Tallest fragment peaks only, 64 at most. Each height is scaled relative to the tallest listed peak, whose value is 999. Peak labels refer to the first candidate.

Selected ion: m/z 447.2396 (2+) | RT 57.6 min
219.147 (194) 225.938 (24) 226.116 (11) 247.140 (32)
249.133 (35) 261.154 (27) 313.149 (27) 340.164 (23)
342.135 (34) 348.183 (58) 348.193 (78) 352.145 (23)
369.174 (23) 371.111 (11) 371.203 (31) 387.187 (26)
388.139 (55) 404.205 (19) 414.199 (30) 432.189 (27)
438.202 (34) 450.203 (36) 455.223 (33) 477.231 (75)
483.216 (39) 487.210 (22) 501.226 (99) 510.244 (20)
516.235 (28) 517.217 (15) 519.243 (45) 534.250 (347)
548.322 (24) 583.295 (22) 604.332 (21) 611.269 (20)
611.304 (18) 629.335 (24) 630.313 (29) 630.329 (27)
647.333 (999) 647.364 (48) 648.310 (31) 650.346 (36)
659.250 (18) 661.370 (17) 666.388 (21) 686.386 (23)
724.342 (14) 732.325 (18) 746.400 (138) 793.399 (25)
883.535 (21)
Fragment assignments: y2 at 261.154, y3 at 348.183, y4 at 477.231, y5 at 534.250, y6 at 647.333, y7 at 746.400, b2 at 247.140, y5-H2O at 516.235, y5-NH3 at 517.217, y6-NH3 at 630.313, a2 at 219.147, internal LGES at 387.187
Best hit: FVLGESNK (almost certain, 99%)
Modifications: none; Molecular formula: C40H64N10O13; Theoretical neutral mass: 892.4654 Da; Precursor mass error: -0.9 ppm; From protein: Large ribosomal subunit protein uL4 (rplD, A5FMY0); Organism: Flavobacterium johnsoniae; Cleavage: one end was not made by the enzyme; Order not shown by the fragments: N7-K8

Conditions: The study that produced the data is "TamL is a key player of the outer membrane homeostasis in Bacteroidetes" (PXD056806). Derived from Flavobacterium johnsoniae. Sample details: medium: CYE medium. Cleaved with trypsin. The measurements were made on timsTOF Pro.